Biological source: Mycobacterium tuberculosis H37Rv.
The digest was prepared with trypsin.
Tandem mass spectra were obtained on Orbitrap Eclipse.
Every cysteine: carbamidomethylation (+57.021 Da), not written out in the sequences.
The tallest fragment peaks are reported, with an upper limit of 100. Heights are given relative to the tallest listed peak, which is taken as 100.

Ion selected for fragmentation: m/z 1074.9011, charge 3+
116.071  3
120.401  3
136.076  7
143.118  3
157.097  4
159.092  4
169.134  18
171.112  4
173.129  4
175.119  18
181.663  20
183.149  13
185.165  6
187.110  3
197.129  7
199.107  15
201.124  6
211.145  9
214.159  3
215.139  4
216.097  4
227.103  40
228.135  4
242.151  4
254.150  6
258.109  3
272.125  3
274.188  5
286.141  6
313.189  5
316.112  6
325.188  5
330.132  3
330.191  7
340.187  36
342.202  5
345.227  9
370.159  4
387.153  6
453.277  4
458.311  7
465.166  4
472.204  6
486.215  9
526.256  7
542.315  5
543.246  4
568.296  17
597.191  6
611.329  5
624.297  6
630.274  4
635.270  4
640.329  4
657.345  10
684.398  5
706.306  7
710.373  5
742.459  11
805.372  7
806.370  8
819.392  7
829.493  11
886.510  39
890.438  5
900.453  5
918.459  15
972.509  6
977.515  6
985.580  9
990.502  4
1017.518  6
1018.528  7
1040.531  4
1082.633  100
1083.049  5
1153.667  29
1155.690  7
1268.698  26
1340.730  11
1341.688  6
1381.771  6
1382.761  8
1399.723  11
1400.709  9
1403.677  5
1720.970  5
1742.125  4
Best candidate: VAGLDDAYLVAAEDVPELLDAPVGSGGAVLAVR - secure, 99%
PTMs: none | Elemental formula: C143H232N36O48 | Monoisotopic mass: 3221.6820 Da | Precursor error: -0.2 ppm | Explained intensity: 64% | Cleavages seen: 19 of 32 | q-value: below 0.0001 | From protein: Conserved protein (Rv3256c, O05899) | Taxon: Mycobacterium tuberculosis | Neutral mass: 3221.681 Da | Order taken from the database: V1-A2, L4-Y8, A11-D14, P16-L18, G26-V29
Annotated peaks: 1082.633 y12 | 227.103 internal PE | 886.510 y10 | 340.187 internal PEL | 1153.667 y13 | 1268.698 y14 | 175.119 y1 | 169.134 internal VP-CO | 568.296 internal PELLD | 918.459 b9 | 199.107 internal PE-CO | 742.459 y8 | 829.493 y9 | 345.227 y3 | 985.580 y11 | 197.129 internal VP | 805.372 b8 | 136.076 immonium Y | 1018.528 b10+i | 458.311 y4 | 316.112 internal AED | 624.297 b7-H2O | 387.153 internal AAED | 286.141 internal GLD | 254.150 internal PVG | 1381.771 y15 | 1017.518 b10 | 274.188 y2 | 325.188 internal APVG | 1403.677 b14 | 1720.970 y18 | 900.453 b9-H2O | 342.202 internal LLD | 242.151 internal AGL | 228.135 b3 | 171.112 b2 | 157.097 internal VG | 465.166 internal DDAY | 143.118 a2 | 272.125 internal AAE